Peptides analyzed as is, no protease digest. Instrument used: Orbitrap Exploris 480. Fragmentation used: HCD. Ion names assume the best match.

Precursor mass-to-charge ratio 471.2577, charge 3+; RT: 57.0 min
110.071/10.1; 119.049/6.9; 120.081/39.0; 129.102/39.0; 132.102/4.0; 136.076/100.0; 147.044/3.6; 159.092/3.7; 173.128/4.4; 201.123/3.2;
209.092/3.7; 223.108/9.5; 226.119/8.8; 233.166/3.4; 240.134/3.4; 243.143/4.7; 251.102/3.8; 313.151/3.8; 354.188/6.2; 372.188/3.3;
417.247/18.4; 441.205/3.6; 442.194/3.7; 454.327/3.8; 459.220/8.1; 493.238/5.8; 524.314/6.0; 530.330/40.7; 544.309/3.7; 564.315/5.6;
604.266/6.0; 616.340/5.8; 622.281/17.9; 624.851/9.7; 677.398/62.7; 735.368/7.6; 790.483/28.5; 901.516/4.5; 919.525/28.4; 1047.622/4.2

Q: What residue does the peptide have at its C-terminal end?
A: Leucine or isoleucine, written L/I.

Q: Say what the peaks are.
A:
- y1+ +L, 132.102
- y3+ +RE, 417.247
- y4+ +L, 530.330
- y5+ +F, 677.398
- y6+ +I, 790.483
- y7+ +E, 919.525
- y8+ +K, 1047.622
- y8++, 524.314
- y10++ +SN, 624.851
- b2+ +YS, 251.102
- b4+ +NK, 493.238
- b5+ +E, 622.281
- b6+ +I, 735.368
- y7-H2O+, 901.516
- y10-NH3++, 616.340
- a2+, 223.108
- NK internal, 243.143
- NKE internal, 372.188
- SNKE internal, 459.220
- imm. F, 120.081
- imm. Y, 136.076

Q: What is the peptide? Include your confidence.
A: YSNKEIFLREL
Est. probability: 99%

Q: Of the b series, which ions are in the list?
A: b2, b4, b5 and b6.

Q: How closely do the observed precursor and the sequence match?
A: Theory gives m/z 471.2575; the error is then +0.4 ppm.

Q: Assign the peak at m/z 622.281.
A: The ion at m/z 622.281 is b5+, corresponding to the first 5 residues (YSNKE), charge 1+.